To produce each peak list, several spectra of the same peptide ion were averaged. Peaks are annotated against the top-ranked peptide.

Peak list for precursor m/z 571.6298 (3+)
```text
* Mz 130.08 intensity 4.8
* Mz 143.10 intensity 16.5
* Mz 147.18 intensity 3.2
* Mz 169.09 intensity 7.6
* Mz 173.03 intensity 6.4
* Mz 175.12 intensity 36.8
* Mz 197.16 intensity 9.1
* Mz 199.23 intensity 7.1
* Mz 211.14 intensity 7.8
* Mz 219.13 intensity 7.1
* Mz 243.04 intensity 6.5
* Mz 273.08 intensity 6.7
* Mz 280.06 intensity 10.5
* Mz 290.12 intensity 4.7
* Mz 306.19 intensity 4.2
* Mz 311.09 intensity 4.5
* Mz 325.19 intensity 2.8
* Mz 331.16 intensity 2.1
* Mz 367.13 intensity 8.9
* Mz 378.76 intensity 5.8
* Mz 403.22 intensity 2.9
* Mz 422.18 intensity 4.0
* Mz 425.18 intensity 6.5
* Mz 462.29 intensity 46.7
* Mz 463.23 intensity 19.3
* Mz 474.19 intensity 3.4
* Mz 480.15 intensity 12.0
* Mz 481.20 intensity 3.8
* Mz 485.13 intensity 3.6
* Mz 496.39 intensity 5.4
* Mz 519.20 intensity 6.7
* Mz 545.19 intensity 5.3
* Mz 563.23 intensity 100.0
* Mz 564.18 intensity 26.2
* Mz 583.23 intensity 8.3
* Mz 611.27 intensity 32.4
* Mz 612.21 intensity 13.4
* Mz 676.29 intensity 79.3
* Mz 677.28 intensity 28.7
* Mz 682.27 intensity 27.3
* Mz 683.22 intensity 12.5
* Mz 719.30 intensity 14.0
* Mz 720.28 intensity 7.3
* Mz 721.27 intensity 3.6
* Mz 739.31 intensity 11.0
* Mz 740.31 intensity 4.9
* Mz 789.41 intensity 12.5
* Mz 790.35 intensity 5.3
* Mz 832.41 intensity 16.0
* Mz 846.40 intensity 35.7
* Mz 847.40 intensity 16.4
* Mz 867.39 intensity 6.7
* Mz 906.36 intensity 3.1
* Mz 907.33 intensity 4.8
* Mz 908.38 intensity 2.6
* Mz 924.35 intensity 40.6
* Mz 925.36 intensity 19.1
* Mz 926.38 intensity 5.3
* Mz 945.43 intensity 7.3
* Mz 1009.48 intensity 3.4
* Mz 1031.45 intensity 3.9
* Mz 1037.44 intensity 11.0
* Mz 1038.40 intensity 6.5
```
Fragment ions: y1 +R 175.12, y2 +D 290.12, y4 +AT 462.29, y5 +T 563.23, y6 +I 676.29, y7 +L 789.41, y8 +G 846.40, y10 +GQ 1031.45, b3 +AHA 280.06, b4 +S 367.13, b6 +ML 611.27, b6++ 306.19, b7 +A 682.27, b8 +G 739.31, b9 +Q 867.39, b10 +G 924.35, b11 +L 1037.44, b11++ 519.20, y2-NH3 273.08, y5-H2O 545.19, b5-H2O 480.15, b9-H2O++ 425.18, b10-H2O 906.36, b10-NH3 907.33, a6 583.23, y4 isotope 463.23, b5-H2O isotope 481.20, y5 isotope 564.18, b6 isotope 612.21, y6 isotope 677.28, b7 isotope 683.22, b8 isotope 740.31, y7 isotope 790.35, y8 isotope 847.40, b10-NH3 isotope 908.38, b10 isotope 925.36, b11 isotope 1038.40
Likeliest peptide: AHASMLAGQGLITATDR
Assignment confidence: almost certain
Other possibilities: none close
Elemental formula: C71H121N23O24S; Calculated mass: 1711.8676 Da; Intensity explained: 80%

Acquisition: The sample comes from Zea mays. The experiment used HCD for fragmentation. Fragment m/z values are accurate only to about 0.5.